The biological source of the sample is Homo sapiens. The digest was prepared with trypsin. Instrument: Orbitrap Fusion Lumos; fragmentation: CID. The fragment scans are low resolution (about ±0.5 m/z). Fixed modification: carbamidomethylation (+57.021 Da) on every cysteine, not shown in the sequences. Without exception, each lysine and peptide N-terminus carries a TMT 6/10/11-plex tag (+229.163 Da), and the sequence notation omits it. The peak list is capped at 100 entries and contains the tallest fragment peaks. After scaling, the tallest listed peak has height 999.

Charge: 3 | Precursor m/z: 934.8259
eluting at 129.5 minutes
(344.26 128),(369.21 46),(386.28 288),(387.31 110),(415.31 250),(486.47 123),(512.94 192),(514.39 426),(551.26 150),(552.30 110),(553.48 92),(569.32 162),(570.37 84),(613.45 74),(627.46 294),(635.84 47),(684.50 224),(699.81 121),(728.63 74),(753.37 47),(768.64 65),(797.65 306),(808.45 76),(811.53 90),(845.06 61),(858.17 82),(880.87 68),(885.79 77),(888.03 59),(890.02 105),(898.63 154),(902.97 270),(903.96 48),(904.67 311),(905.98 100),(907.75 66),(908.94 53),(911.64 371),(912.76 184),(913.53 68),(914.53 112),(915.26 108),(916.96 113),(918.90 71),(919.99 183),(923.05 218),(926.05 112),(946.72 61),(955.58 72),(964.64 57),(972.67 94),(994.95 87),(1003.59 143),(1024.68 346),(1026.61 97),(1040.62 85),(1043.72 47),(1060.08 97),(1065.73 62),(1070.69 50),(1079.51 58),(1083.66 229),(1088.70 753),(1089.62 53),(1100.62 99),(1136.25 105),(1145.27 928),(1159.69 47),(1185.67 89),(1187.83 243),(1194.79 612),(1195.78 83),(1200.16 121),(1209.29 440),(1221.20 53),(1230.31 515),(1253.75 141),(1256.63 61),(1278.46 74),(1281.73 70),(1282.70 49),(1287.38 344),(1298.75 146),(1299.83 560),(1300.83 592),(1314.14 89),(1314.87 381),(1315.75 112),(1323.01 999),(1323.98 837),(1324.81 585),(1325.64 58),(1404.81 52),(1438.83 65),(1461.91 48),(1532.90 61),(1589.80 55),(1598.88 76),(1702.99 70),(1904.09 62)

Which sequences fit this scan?
NAVIGLNLYCGGAGLGAGSGGATRPGGR
Chance of being right: 0.99

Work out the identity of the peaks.
y4	386.28
y11	972.67
y12	1043.72
y13	1100.62
y15^2	635.84
y17^2	699.81
y18^2	728.63
y19^2	808.45
y20^2	890.02
y21^2	946.72
y22^2	1003.59
y23^2	1060.08
y24^2	1088.70
y25^2	1145.27
y26^2	1194.79
y27^2	1230.31
b1	344.26
b2	415.31
b3	514.39
b4	627.46
b5	684.50
b6	797.65
b7	911.64
b8	1024.68
b8^2	512.94
b9	1187.83
b11	1404.81
b12	1461.91
b13	1532.90
b14	1589.80
b15	1702.99
b24^2	1209.29
b27^2	1314.87
y4-NH3	369.21
y9-NH3	811.53
y11-NH3	955.58
y12-NH3	1026.61
y13-NH3	1083.66
y18-NH3	1438.83
y19-NH3	1598.88
y25-H2O^2	1136.25
y26-H2O^2	1185.67
y27-H2O^2	1221.20
b24-H2O^2	1200.16
b7+i	912.76